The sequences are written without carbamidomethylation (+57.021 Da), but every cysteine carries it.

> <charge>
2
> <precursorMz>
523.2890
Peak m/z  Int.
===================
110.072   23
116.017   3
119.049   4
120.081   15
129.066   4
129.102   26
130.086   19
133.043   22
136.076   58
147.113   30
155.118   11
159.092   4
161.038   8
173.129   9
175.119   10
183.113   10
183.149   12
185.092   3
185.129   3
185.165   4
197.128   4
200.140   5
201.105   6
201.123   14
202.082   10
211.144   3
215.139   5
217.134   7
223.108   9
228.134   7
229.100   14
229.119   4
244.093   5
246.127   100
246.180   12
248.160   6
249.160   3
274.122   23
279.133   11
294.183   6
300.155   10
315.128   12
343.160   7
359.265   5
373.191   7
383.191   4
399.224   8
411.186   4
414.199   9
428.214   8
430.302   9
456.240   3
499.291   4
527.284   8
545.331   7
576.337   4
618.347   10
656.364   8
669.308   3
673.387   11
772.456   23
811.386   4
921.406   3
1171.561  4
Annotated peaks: 147.113 [y1 +K] | 246.180 [y2 +V] | 359.265 [y3 +L] | 430.302 [y4 +A] | 545.331 [y5 +D] | 673.387 [y6 +Q] | 772.456 [y7 +V] | 274.122 [b2 +CL] | 373.191 [b3 +V] | 129.102 [y1-H2O] | 130.086 [y1-NH3] | 656.364 [y6-NH3] | 669.308 [b6-H2O] | 133.043 [a1] | 246.127 [a2] | 300.155 [int(DAL)] | 315.128 [int(QDA)] | 343.160 [int(VQD)] | 399.224 [int(DALV)] | 414.199 [int(VQDA)] | 428.214 [int(QDAL)]
Peptide: CLVQDALVK
Confidence: 0.99
Mods: only the fixed ones
Backbone bonds with an ion: 7 of 8
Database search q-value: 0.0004
Order not shown by the fragments: C1-L2

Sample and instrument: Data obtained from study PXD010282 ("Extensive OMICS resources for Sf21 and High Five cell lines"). Species listed for the study: Spodoptera frugiperda and Trichoplusia ni. Conditions of this sample: strain: Sf21; material: cells; extract: tryptic peptides, high pH reversed-phase prefractionated; method: MaxQuant Andromeda peak list, HCD FTMS. Proteins were subjected to digestion with trypsin. The software merged each recognised isotope cluster into one peak at charge 1.